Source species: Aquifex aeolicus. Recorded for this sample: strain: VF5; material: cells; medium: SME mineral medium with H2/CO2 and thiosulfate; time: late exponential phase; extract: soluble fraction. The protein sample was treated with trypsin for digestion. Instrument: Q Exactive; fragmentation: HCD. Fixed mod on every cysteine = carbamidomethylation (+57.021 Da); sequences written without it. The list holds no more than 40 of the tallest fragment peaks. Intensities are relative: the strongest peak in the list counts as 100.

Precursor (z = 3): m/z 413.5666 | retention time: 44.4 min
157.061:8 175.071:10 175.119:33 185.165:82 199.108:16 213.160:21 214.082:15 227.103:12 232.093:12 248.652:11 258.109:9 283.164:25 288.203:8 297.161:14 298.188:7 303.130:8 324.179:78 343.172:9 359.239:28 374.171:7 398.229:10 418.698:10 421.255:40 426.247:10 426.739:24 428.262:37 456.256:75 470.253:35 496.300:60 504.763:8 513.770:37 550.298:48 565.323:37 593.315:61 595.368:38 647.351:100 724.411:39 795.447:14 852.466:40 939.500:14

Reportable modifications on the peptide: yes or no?
No, nothing to report.

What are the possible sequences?
VLSSGAEVHAIR 99%

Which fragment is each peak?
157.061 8 internal SS-H2O
175.071 10 internal SS
175.119 33 y1
185.165 82 a2
199.108 16 ?
213.160 21 b2
214.082 15 internal SSG-H2O
227.103 12 ?
232.093 12 internal SSG
248.652 11 y4++
258.109 9 internal GAE
283.164 25 ?
288.203 8 y2
297.161 14 ?
298.188 7 y5++
303.130 8 internal SSGA
324.179 78 ?
343.172 9 ?
359.239 28 y3
374.171 7 ?
398.229 10 y7++
418.698 10 ?
421.255 40 ?
426.247 10 ?
426.739 24 y8++
428.262 37 ?
456.256 75 ?
470.253 35 y9++
496.300 60 y4
504.763 8 y10-H2O++
513.770 37 y10++
550.298 48 ?
565.323 37 ?
593.315 61 ?
595.368 38 y5
647.351 100 ?
724.411 39 y6
795.447 14 y7
852.466 40 y8
939.500 14 y9
Probably mixed in: REGLHPEFVR [z=3] - 343.172 -> b3, 421.255 -> y3, 456.256 -> b4, 550.298 -> y4, 593.315 -> b5, 647.351 -> y5